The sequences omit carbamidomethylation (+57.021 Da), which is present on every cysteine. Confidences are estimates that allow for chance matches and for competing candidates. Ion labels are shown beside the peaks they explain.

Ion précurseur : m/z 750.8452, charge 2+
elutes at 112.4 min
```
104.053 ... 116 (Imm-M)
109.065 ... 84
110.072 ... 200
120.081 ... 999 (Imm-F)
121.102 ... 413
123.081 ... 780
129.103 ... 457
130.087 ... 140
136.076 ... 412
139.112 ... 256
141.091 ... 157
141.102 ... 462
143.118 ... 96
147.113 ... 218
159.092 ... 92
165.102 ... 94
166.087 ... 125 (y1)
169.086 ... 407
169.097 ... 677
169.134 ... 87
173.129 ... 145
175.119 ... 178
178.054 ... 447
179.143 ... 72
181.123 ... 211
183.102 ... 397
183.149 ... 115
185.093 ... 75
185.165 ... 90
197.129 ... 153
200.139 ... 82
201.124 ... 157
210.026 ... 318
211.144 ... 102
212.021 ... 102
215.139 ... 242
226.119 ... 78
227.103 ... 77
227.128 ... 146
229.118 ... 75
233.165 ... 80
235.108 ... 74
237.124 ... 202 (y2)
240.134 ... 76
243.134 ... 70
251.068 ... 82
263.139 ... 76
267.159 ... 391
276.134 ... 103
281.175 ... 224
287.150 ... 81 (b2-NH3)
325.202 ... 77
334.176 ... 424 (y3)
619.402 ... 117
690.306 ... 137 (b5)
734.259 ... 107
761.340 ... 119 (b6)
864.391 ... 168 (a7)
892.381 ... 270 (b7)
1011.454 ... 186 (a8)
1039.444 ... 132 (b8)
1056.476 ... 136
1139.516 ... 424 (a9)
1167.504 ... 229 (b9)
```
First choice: FRCPEAMFQPAF (confident)
Monoisotopic mass: 1499.6690 Da | Precursor error: +4.6 ppm | Matched intensity: 27% | Backbone bonds with an ion: 7 of 11 | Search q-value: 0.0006 | Termini: one end was not made by the enzyme

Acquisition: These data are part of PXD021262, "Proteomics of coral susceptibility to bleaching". Recorded for this sample: organism: Montipora capitata; material: coral tissue and skeletal matrix. The protein sample was treated with trypsin for digestion. Acquired on Q Exactive with HCD.